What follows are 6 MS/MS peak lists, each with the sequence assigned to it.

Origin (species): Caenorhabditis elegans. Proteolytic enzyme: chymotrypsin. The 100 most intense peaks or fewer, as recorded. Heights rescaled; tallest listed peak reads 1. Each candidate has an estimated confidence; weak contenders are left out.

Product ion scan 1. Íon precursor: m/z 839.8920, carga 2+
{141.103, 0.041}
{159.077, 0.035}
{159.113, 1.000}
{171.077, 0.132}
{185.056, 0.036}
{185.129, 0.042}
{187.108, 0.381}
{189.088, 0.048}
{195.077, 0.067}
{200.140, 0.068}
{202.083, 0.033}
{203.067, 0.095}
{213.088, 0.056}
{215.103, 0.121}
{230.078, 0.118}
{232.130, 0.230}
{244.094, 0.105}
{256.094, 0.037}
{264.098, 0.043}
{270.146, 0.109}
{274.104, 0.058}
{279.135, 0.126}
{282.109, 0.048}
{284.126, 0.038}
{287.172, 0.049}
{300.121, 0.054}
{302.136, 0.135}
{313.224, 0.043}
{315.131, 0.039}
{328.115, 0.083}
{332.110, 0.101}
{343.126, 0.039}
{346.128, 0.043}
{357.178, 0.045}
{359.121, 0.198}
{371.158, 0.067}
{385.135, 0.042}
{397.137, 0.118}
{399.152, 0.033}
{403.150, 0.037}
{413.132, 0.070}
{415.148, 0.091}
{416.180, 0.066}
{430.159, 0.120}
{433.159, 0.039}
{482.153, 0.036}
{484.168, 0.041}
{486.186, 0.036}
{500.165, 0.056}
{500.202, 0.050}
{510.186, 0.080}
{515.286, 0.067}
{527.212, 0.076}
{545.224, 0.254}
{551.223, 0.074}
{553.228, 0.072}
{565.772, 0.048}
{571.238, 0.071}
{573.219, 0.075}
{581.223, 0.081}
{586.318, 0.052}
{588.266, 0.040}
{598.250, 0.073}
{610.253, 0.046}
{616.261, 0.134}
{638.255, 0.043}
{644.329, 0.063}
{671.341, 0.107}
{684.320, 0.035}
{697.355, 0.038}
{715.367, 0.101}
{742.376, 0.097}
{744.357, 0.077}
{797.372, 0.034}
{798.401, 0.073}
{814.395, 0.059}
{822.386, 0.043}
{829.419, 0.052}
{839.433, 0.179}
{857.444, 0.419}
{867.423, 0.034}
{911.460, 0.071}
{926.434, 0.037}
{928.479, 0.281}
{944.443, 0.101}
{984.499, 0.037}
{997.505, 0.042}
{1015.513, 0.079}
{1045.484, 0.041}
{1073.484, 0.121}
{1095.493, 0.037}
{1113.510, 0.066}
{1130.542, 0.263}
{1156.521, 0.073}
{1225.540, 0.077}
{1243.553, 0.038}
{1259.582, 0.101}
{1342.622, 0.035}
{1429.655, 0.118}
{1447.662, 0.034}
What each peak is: 232.130: y2 +VN, 187.108: b2 +SV, 302.136: b3 +D, 416.180: b4 +N, 545.224: b5 +E, 616.261: b6 +A, 744.357: b7 +K, 857.444: b8 +I, 928.479: b9 +A, 1015.513: b10 +S, 1130.542: b11 +D, 565.772: b11²⁺, 1259.582: b12 +E, 1447.662: b14 +TS, 215.103: y2-NH3, 284.126: b3-H2O, 399.152: b4-NH3, 527.212: b5-H2O, 598.250: b6-H2O, 911.460: b9-NH3, 997.505: b10-H2O, 1113.510: b11-NH3, 1342.622: b13-H2O, 1429.655: b14-H2O, 159.113: a2, 588.266: a6, 159.077: int. AS, 171.077: int. TS-H2O, 185.056: int. SD-H2O, 185.129: int. IA, 189.088: int. TS, 200.140: int. AK, 202.083: int. DN-CO, 203.067: int. SD, 230.078: int. DN, 244.094: int. NE, 256.094: int. ASD-H2O, 274.104: int. ASD, 313.224: int. AKI, 315.131: int. NEA, 328.115: int. DET-H2O, 332.110: int. SDE, 346.128: int. DET, 359.121: int. DNE, 403.150: int. ASDE, 430.159: int. DNEA, 433.159: int. SDET
Peptide call: SVDNEAKIASDETSVN
Confidence: 0.99
Modifications: none
Calculated monoisotopic mass: 1677.7693 Da
Precursor mass error: +0.1 ppm
Cleavages seen: 12 of 15
Organism: Caenorhabditis elegans
Specificity: one end was not made by the enzyme

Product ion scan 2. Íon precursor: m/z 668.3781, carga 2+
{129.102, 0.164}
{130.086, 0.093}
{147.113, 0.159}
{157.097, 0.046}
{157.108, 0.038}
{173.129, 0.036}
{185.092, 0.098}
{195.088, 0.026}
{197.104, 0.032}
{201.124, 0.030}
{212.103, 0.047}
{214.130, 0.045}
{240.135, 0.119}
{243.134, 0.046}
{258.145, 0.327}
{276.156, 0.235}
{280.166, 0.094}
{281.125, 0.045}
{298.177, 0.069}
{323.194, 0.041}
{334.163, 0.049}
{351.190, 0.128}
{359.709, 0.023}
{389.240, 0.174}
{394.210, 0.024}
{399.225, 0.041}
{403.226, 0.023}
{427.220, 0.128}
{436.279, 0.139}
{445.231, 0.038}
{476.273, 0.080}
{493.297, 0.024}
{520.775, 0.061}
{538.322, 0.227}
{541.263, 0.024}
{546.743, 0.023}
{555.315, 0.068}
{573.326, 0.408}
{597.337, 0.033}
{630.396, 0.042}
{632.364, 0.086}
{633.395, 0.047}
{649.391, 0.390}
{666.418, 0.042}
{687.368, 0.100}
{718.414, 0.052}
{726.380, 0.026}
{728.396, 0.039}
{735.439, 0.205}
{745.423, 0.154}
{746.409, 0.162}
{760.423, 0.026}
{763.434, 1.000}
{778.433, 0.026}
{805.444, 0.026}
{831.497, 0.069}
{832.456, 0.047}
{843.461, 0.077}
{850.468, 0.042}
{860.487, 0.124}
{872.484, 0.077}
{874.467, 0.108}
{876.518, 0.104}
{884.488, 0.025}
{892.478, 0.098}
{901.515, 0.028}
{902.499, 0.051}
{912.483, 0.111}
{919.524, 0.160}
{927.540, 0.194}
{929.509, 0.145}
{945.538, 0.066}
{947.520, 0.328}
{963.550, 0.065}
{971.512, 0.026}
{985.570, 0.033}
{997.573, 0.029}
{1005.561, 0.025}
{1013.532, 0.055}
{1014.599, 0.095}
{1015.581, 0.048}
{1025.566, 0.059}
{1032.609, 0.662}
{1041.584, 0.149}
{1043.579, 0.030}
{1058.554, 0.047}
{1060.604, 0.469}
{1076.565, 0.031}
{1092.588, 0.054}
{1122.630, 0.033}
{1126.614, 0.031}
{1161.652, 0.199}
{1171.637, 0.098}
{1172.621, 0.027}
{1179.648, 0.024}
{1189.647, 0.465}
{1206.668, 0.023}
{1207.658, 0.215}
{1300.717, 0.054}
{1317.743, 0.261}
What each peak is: 147.113: y1 +K, 276.156: y2 +E, 389.240: y3 +L, 476.273: y4 +S, 573.326: y5 +P, 687.368: y6 +N, 872.484: y8 +GK, 985.570: y9 +L, 1122.630: y10 +H, 1179.648: y11 +G, 214.130: b2 +RG, 351.190: b3 +H, 649.391: b6 +LGK, 763.434: b7 +N, 860.487: b8 +P, 947.520: b9 +S, 1060.604: b10 +L, 1189.647: b11 +E, 129.102: y1-H2O, 130.086: y1-NH3, 258.145: y2-H2O, 555.315: y5-H2O, 197.104: b2-NH3, 334.163: b3-NH3, 632.364: b6-NH3, 745.423: b7-H2O, 746.409: b7-NH3, 843.461: b8-NH3, 929.509: b9-H2O, 1043.579: b10-NH3, 1171.637: b11-H2O, 1172.621: b11-NH3, 323.194: a3, 735.439: a7, 919.524: a9, 1032.609: a10, 1161.652: a11, 157.097: int. PS-CO, 173.129: int. SL-CO, 185.092: int. PS, 195.088: int. GH, 201.124: int. SL, 212.103: int. NP, 243.134: int. LE, 280.166: int. PSL-H2O, 298.177: int. PSL, 427.220: int. PSLE
Peptide call: RGHLGKNPSLEK
Confidence: 0.99
Modifications: none
Calculated monoisotopic mass: 1334.7419 Da
Precursor mass error: -0.2 ppm
Cleavages seen: 10 of 11
Organism: Caenorhabditis elegans
Specificity: one end was not made by the enzyme

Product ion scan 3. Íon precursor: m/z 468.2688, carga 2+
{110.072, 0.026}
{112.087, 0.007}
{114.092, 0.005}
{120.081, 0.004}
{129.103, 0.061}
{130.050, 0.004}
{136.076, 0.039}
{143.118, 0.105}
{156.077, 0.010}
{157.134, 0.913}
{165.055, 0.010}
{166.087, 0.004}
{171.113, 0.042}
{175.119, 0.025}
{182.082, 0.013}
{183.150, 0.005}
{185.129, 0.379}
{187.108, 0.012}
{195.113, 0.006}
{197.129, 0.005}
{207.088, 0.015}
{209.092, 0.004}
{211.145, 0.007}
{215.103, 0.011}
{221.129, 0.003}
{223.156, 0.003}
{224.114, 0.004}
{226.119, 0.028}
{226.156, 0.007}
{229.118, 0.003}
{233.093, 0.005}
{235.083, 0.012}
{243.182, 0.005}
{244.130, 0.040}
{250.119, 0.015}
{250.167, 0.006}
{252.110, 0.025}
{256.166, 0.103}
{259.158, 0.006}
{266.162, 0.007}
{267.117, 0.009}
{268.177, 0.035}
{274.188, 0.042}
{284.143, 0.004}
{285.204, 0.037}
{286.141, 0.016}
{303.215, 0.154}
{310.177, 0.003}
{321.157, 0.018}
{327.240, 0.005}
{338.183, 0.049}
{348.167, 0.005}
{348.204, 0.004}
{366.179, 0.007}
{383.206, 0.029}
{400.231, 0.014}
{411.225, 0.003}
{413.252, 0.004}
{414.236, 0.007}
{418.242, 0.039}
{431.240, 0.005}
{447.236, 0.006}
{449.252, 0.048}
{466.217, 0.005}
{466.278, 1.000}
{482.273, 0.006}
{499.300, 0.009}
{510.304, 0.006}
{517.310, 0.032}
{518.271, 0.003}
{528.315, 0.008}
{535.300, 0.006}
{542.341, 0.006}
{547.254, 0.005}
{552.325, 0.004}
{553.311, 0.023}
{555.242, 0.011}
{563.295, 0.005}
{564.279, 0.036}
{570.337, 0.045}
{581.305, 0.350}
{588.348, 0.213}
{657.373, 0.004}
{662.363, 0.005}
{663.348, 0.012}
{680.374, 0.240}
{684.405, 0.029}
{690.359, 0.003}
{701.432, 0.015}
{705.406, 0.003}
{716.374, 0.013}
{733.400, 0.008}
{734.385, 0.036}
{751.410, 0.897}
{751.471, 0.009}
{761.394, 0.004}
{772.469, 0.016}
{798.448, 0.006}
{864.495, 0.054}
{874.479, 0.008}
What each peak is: 182.082: y1 +Y, 338.183: y2 +R, 466.278: y3 +K, 581.305: y4 +D, 680.374: y5 +V, 751.410: y6 +A, 864.495: y7 +I, 185.129: b2 +AI, 256.166: b3 +A, 321.157: y2-NH3, 449.252: y3-NH3, 563.295: y4-H2O, 564.279: y4-NH3, 662.363: y5-H2O, 663.348: y5-NH3, 733.400: y6-H2O, 734.385: y6-NH3, 157.134: a2, 143.118: int. AV-CO, 171.113: int. AV, 187.108: int. VD-CO, 215.103: int. VD, 244.130: int. DK, 285.204: int. KR, 286.141: int. AVD, 400.231: int. DKR, 414.236: int. AVDK, 499.300: int. VDKR, 112.087: imm R-NH3, 136.076: imm Y
Peptide call: AIAVDKRY
Confidence: 0.99
Modifications: none
Calculated monoisotopic mass: 934.5236 Da
Precursor mass error: -0.6 ppm
Cleavages seen: 7 of 7
Specificity: one end was not made by the enzyme

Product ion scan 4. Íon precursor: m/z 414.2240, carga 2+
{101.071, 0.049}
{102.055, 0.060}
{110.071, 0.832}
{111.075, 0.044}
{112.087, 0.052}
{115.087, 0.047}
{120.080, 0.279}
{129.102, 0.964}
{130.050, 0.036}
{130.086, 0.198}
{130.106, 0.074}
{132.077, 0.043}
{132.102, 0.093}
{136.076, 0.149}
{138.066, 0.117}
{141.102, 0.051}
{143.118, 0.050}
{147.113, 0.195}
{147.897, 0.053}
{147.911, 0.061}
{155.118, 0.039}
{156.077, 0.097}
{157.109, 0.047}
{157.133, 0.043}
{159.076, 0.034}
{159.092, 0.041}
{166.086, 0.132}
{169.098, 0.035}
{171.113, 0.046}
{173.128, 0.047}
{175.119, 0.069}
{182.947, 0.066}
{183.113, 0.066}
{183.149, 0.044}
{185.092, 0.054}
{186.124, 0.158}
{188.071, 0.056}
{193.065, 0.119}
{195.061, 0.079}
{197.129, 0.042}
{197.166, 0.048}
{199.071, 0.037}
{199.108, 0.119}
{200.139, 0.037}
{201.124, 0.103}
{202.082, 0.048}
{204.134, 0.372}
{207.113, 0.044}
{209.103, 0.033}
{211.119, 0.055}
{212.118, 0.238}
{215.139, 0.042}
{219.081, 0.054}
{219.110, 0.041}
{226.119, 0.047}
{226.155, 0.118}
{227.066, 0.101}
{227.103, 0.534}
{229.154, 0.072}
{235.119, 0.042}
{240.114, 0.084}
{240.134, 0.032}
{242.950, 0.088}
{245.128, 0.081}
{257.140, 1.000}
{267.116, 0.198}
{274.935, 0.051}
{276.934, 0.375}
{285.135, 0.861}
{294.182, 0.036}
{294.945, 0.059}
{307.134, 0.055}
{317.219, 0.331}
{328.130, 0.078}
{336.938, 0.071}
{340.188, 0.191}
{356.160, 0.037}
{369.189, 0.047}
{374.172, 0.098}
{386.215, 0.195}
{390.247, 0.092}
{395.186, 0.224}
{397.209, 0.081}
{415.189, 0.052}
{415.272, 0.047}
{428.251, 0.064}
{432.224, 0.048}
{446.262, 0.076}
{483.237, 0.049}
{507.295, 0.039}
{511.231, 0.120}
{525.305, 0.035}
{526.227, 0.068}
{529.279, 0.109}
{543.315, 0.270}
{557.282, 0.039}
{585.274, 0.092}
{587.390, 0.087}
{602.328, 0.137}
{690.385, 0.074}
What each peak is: 147.113: y1 +K, 204.134: y2 +G, 317.219: y3 +L, 446.262: y4 +E, 543.315: y5 +P, 690.385: y6 +F, 285.135: b2 +HF, 511.231: b4 +PE, 129.102: y1-H2O, 130.086: y1-NH3, 186.124: y2-H2O, 428.251: y4-H2O, 525.305: y5-H2O, 257.140: a2, 483.237: a4, 340.188: int. PEL, 356.160: int. FPE-H2O, 374.172: int. FPE, 397.209: int. PELG, 102.055: imm E, 110.071: imm H, 120.080: imm F, 111.075: imm H M+1, 130.106: y1-H2O M+1
Peptide call: HFPELGK
Confidence: 0.99
Modifications: none
Calculated monoisotopic mass: 826.4337 Da
Precursor mass error: -0.4 ppm
Cleavages seen: 6 of 6
Organism: Caenorhabditis elegans
Specificity: one end was not made by the enzyme

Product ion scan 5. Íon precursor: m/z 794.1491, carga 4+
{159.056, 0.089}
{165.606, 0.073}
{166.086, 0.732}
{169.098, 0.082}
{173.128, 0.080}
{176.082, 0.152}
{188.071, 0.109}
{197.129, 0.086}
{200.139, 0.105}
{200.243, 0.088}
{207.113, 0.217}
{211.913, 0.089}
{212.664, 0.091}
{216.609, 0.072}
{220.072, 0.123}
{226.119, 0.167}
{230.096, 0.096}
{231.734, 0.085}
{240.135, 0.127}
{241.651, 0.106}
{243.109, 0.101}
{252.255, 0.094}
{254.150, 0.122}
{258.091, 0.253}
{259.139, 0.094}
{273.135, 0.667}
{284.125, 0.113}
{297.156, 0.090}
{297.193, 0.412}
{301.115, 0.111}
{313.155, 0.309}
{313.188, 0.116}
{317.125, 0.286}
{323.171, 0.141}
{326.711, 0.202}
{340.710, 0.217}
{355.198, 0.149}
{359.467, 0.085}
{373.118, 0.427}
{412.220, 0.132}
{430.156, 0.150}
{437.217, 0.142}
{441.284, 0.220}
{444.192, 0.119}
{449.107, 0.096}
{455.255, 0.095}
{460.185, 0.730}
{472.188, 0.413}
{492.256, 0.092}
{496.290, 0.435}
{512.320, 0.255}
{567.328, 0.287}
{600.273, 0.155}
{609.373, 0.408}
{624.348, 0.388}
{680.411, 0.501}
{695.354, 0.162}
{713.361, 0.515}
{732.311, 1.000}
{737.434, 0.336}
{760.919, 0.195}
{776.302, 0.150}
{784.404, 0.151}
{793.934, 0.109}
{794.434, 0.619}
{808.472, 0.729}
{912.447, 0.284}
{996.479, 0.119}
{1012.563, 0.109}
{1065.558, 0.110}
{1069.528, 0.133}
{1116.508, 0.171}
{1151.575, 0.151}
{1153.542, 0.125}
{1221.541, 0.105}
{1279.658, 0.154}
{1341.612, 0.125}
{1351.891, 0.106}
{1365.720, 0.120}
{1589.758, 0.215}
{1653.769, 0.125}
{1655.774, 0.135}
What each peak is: 166.086: y1 +F, 313.155: y2 +F, 912.447: y8, 1116.508: y10 +GM[+15.9949], 1653.769: y15, 226.119: b3 +GAP, 297.156: b4 +A, 496.290: b6 +KA, 624.348: b8 +GA, 737.434: b9 +I, 808.472: b10 +A, 1065.558: b12 +PC[+57.0215], 1279.658: b14 +DV, 760.919: b16²⁺ +KL, 600.273: y11-H2O²⁺, 1589.758: y15-CH4SO, 240.135: b6-NH3²⁺, 1151.575: b24-NH3²⁺, 284.125: int. GPE, 297.193: int. PAK, 313.188: int. AGAI, 323.171: int. PPQ, 355.198: int. PEK, 373.118: int. PC[+57.0215]D, 412.220: int. GPEK, 437.217: int. PPQN, 472.188: int. PC[+57.0215]DV
Peptide call: GAPAKAGAIAPC[+57.0215]DVKLPPQNTGM[+15.9949]GPEKTSFF
Confidence: 0.90
Modifications: carbamidomethylation on C12 and oxidation on M23
Calculated monoisotopic mass: 3172.5685 Da
Precursor mass error: -0.4 ppm
Cleavages seen: 13 of 30
Organism: Caenorhabditis elegans
Specificity: one end was not made by the enzyme

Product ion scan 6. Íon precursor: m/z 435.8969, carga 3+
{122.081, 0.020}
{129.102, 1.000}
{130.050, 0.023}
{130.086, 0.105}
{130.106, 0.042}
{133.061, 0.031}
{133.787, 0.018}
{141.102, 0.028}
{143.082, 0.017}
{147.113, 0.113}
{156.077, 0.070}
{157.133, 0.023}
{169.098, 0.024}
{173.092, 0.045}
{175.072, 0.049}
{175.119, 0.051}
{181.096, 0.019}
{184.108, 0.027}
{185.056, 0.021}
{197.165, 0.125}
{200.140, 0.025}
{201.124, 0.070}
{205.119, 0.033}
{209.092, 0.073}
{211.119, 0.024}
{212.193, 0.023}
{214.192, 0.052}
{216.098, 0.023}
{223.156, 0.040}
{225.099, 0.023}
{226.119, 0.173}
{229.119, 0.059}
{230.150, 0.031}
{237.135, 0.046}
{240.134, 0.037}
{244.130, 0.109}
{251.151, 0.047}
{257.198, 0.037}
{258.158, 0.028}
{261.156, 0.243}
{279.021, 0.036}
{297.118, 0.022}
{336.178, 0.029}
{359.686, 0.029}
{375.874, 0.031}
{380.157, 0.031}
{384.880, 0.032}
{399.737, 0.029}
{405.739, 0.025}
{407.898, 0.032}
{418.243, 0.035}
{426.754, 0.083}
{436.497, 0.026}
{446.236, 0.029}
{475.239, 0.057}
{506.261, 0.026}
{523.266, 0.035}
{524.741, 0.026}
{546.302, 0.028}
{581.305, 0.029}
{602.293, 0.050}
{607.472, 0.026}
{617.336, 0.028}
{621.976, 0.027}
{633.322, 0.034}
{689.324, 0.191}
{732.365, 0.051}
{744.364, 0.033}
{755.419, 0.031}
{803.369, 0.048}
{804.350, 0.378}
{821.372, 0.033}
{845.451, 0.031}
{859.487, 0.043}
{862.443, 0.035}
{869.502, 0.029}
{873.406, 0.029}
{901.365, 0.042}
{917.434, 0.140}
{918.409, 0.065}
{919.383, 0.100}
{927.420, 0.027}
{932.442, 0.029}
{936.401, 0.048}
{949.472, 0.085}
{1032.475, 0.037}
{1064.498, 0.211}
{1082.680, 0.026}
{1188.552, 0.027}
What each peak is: 147.113: y1 +K, 261.156: y2 +N, 862.443: y8, 949.472: y9 +S, 475.239: y9²⁺, 1064.498: y10 +D, 523.266: b10²⁺, 129.102: y1-H2O, 130.086: y1-NH3, 244.130: y2-NH3, 744.364: y7-NH3, 932.442: y9-NH3, 214.192: a2, 130.106: y1-H2O M+1
Peptide call: KIDSTTRAGDNK
Confidence: 0.90
Modifications: none
Calculated monoisotopic mass: 1304.6684 Da
Precursor mass error: +0.3 ppm
Cleavages seen: 5 of 11
Organism: Caenorhabditis elegans
Specificity: one end was not made by the enzyme